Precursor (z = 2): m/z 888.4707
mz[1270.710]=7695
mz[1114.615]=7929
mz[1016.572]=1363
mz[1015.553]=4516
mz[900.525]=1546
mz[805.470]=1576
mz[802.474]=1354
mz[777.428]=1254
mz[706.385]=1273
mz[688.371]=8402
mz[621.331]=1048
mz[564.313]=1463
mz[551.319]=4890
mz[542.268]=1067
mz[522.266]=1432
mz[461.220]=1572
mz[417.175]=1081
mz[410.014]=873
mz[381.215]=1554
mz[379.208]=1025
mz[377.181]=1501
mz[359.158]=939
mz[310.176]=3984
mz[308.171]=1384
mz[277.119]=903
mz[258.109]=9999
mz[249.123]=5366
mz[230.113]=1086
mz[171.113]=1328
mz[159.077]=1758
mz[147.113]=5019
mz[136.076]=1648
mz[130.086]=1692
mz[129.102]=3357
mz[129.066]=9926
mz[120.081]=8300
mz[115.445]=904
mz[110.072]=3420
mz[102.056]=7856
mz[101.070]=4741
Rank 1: GAEFTGVVDVLHGIAYK
Conf.: almost certain, 99%
Next best: -
Modifications: none; Monoisotopic mass: 1774.9254 Da; Explained intensity: 85%; Backbone bonds with an ion: 11 of 16; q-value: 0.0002; Protein match: Elongation factor G (TPE_1984, S6A120); Stretches of unproven order: G1-A2, F4-T5, G6-V7, V10-L11, G13-I14
Matched peaks: 101.070 = a2 | 102.056 = Imm-E | 110.072 = Imm-H | 120.081 = Imm-F | 129.066 = b2 | 129.102 = y1-H2O | 130.086 = y1-NH3 | 136.076 = Imm-Y | 147.113 = y1 | 159.077 = internal TG | 171.113 = internal GI | 230.113 = a3 | 249.123 = internal FT | 258.109 = b3 | 277.119 = internal EF | 308.171 = internal LHG | 310.176 = y2 | 379.208 = internal HGIA | 381.215 = y3 | 551.319 = y5 | 688.371 = y6 | 900.525 = y8 | 1015.553 = y9 | 1114.615 = y10 | 1270.710 = y12

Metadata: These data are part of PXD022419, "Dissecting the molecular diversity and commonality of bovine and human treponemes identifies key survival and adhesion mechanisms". Sample conditions: organism: Treponema pedis; material: cell pellet. The protease used was trypsin. Spectrometer: Q Exactive.